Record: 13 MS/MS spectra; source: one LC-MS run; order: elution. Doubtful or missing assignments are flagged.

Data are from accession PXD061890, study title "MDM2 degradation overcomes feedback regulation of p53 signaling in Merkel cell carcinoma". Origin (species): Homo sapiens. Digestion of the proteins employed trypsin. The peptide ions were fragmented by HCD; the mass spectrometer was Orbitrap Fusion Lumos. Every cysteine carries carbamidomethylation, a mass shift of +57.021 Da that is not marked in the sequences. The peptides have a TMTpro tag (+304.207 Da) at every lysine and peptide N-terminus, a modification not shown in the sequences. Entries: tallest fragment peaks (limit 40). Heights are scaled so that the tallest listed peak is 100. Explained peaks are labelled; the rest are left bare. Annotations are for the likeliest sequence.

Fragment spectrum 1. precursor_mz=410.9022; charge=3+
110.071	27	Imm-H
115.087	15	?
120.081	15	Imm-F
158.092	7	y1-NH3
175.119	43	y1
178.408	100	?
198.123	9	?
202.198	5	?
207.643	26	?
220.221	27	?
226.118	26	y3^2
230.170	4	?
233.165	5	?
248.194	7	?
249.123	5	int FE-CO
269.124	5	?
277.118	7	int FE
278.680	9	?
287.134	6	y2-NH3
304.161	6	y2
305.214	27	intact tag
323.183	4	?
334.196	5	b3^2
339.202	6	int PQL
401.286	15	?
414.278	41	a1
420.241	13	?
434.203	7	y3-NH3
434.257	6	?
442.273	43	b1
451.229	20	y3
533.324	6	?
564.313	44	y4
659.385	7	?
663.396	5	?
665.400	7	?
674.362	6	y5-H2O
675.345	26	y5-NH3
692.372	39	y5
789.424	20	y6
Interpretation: HPQLFER
Chance of being right: 99%
Calculated monoisotopic mass: 1229.6841 Da
Residues the ladder does not order: none

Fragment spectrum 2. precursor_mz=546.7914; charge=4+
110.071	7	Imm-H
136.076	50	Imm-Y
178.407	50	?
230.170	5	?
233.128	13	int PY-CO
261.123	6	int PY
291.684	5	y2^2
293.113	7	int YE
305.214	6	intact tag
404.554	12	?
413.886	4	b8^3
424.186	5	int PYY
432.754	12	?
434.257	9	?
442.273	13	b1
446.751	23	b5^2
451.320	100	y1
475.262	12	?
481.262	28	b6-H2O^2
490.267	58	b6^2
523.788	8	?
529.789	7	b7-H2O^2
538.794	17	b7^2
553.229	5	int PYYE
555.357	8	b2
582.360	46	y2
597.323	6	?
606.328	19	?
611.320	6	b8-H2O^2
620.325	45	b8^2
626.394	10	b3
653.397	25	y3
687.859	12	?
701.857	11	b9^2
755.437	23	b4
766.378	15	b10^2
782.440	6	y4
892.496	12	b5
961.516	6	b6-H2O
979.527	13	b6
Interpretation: HLAEHSPYYEAMK
Chance of being right: 99%
Calculated monoisotopic mass: 2183.1331 Da
Residues the ladder does not order: none

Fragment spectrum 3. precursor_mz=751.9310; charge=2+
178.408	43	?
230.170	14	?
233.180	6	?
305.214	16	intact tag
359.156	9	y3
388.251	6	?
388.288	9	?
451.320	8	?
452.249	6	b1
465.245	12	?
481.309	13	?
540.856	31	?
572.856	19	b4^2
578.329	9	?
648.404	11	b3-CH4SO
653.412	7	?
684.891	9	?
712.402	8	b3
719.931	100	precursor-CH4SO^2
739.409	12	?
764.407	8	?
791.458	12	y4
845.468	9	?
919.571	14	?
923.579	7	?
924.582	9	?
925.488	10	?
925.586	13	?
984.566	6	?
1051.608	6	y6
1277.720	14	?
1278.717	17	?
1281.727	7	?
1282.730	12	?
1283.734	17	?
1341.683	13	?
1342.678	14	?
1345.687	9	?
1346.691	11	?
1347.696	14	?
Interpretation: M[Oxidation]FLKPQD
Chance of being right: 90%
Calculated monoisotopic mass: 1501.8460 Da
Residues the ladder does not order: F2-L3, P5-D7

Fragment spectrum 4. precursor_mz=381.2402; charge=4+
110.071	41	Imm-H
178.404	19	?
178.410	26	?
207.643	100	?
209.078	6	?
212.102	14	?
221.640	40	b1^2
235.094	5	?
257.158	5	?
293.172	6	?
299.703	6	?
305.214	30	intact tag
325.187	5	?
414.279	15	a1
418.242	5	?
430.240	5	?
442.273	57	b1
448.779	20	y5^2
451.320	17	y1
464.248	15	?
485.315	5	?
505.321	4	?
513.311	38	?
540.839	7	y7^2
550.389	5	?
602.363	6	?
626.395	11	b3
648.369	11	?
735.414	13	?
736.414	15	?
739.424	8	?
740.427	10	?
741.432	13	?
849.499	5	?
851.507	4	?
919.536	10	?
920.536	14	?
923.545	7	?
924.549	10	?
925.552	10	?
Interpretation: HLAAFINK
Chance of being right: 75%

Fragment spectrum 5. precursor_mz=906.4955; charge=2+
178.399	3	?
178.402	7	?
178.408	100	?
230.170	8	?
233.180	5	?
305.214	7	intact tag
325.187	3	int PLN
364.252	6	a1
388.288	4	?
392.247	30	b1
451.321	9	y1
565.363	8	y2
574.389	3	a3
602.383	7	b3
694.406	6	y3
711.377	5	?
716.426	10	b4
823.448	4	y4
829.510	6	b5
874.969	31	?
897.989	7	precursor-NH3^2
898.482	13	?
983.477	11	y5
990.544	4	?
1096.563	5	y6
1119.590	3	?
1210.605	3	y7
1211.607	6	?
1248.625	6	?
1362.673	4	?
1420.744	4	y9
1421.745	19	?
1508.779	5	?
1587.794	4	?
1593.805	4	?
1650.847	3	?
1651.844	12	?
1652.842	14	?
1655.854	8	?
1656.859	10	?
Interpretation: SPLNICEENK
Chance of being right: 99%
Calculated monoisotopic mass: 1810.9744 Da
Residues the ladder does not order: P2-L3

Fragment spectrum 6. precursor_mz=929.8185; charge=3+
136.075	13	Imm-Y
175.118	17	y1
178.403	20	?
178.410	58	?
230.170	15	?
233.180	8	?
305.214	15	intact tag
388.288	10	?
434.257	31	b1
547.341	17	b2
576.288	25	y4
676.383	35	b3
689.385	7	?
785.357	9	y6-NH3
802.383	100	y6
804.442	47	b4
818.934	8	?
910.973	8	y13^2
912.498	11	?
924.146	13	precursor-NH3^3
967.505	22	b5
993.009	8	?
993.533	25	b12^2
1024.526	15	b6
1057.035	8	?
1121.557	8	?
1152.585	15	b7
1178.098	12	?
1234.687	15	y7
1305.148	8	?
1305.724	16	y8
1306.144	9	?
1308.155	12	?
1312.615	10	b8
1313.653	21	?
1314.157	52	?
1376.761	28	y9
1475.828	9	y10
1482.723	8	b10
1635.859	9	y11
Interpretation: ELEQYGQCVAAKPESWQR
Chance of being right: 99%
Calculated monoisotopic mass: 2786.4307 Da
Residues the ladder does not order: P13-E14, S15-Q17

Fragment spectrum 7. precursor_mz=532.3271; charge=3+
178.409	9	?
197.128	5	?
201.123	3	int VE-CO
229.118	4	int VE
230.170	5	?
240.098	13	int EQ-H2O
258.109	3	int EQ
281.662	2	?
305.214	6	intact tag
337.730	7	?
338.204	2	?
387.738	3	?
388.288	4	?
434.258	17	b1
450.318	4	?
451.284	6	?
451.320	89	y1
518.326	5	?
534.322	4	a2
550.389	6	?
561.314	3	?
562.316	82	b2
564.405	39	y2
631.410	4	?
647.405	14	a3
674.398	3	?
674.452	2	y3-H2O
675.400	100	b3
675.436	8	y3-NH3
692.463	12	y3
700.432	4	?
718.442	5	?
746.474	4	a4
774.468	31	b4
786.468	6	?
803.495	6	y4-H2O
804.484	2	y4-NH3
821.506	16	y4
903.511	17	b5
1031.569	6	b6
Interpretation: EQLVEQLK
Chance of being right: 99%
Calculated monoisotopic mass: 1593.9587 Da
Residues the ladder does not order: none

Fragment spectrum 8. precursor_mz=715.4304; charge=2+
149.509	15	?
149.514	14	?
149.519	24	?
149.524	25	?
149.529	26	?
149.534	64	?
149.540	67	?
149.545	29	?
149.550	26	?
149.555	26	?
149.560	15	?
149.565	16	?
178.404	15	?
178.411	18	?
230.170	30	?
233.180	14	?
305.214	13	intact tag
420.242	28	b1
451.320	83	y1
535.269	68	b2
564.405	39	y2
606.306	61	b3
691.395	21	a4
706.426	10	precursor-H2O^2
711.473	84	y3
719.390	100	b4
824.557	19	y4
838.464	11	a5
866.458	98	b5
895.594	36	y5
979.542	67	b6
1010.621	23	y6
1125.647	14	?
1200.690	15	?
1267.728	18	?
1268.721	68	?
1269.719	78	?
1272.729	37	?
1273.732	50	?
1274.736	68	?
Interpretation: DDAIFIK
Chance of being right: 99%
Calculated monoisotopic mass: 1428.8474 Da
Residues the ladder does not order: none

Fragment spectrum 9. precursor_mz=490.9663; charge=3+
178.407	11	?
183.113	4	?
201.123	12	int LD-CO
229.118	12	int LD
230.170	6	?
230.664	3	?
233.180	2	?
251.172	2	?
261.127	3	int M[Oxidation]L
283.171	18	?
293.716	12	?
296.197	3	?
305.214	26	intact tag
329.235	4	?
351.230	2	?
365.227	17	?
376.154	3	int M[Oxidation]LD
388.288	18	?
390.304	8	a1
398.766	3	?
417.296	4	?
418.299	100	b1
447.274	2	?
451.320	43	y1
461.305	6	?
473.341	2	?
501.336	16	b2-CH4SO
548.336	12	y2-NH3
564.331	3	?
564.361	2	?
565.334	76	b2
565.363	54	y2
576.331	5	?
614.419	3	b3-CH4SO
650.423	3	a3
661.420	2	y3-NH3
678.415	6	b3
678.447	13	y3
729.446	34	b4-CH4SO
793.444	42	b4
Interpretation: LM[Oxidation]LDLNK
Chance of being right: 99%
Calculated monoisotopic mass: 1469.8773 Da
Residues the ladder does not order: none

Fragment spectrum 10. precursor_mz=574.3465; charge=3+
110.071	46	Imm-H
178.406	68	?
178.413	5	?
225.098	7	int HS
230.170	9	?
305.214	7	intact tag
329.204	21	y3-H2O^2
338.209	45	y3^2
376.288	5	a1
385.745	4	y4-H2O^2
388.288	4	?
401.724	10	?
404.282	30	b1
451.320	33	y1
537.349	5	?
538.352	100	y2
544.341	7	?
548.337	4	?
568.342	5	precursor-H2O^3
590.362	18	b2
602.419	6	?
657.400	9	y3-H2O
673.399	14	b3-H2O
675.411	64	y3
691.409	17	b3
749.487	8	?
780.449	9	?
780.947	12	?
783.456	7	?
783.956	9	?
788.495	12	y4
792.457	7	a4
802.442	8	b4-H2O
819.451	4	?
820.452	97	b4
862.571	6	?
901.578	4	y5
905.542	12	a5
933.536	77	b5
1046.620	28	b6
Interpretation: VWTELIHSK
Chance of being right: 99%
Calculated monoisotopic mass: 1720.0169 Da
Residues the ladder does not order: none

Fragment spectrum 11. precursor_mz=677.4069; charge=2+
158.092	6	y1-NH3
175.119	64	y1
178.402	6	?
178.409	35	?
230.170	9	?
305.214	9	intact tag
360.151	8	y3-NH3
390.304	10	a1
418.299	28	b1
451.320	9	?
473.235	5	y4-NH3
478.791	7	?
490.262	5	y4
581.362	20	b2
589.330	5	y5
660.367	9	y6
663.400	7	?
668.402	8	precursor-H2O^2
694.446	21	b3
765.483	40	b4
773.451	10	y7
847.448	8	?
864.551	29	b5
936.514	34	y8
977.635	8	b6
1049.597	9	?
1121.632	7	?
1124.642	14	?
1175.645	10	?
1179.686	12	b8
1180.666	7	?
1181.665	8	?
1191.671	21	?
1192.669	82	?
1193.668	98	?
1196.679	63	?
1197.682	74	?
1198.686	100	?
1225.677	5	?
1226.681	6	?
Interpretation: LYLAVLSDR
Chance of being right: 99%
Calculated monoisotopic mass: 1352.7988 Da
Residues the ladder does not order: S7-D8

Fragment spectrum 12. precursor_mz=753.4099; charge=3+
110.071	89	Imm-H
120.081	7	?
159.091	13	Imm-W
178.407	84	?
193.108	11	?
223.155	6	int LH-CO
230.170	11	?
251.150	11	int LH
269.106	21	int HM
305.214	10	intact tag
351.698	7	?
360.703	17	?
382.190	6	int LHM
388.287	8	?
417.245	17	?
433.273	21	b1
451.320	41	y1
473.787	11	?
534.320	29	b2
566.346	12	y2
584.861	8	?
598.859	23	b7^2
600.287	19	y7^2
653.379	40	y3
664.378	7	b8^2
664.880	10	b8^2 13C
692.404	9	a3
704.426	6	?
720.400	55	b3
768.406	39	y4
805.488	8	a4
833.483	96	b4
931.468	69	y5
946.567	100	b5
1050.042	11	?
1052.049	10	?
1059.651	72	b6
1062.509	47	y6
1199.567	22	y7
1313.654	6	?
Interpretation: QTWLLLHMYDSDK
Chance of being right: 99%
Calculated monoisotopic mass: 2257.2062 Da
Residues the ladder does not order: none

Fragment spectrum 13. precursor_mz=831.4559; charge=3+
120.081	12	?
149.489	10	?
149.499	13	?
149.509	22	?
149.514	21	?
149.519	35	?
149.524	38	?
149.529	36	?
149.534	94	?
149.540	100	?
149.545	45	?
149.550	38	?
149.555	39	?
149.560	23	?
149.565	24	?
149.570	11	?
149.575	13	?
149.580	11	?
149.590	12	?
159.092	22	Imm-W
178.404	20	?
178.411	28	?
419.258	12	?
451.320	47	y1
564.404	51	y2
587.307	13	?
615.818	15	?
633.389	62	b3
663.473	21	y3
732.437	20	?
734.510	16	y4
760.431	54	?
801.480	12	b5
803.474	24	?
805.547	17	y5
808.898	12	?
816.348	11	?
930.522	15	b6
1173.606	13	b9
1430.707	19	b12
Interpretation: SQLPAEGDAGAEWAAAVLK
Chance of being right: 90%
Calculated monoisotopic mass: 2491.3568 Da
Residues the ladder does not order: S1-L3, P4-A5, G7-A9, G10-E12, W13-A14